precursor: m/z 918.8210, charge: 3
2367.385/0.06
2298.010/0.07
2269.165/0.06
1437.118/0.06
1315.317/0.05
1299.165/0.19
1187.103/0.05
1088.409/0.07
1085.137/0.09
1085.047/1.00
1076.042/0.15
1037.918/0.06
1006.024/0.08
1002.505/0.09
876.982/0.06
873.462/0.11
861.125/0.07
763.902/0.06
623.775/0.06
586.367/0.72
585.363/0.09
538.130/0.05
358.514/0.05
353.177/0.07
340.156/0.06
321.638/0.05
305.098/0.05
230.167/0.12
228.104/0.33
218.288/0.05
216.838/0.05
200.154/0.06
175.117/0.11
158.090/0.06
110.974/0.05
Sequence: [TMT6plex]-KLDPAQSASRENLLEEQGSIALR, 45% or K[TMT6plex]LDPAQSASRENLLEEQGSIALR, 45%
These differ only in where the modification sits.
From protein: Spectrin alpha chain, non-erythrocytic 1 (Sptan1, P16546)
Organism: Mus musculus
Precursor neutral mass: 2753.441 Da
Fragment annotation (best match):
2367.385/0.06 "n/a"
2298.010/0.07 "n/a"
2269.165/0.06 "n/a"
1437.118/0.06 "n/a"
1315.317/0.05 "n/a"
1299.165/0.19 "n/a"
1187.103/0.05 "n/a"
1088.409/0.07 "n/a"
1085.137/0.09 "n/a"
1085.047/1.00 "y20++"
1076.042/0.15 "y20-H2O++"
1037.918/0.06 "n/a"
1006.024/0.08 "b16++"
1002.505/0.09 "y9+"
876.982/0.06 "b14++"
873.462/0.11 "y8+"
861.125/0.07 "n/a"
763.902/0.06 "b12++"
623.775/0.06 "n/a"
586.367/0.72 "b3+"
585.363/0.09 "n/a"
538.130/0.05 "n/a"
358.514/0.05 "n/a"
353.177/0.07 "n/a"
340.156/0.06 "n/a"
321.638/0.05 "n/a"
305.098/0.05 "n/a"
230.167/0.12 "tag ion"
228.104/0.33 "n/a"
218.288/0.05 "n/a"
216.838/0.05 "n/a"
200.154/0.06 "n/a"
175.117/0.11 "y1+"
158.090/0.06 "y1-NH3+"
110.974/0.05 "n/a"

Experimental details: In terms of species, the sample is from Mus musculus. Experimental condition: run type: fraction series; material: striatum; mixed conditions: vehicle + L-dopa and sitagliptin + L-dopa; fraction: fraction 11. Cleaved with trypsin. Instrument = Orbitrap Exploris 240; fragmentation = HCD.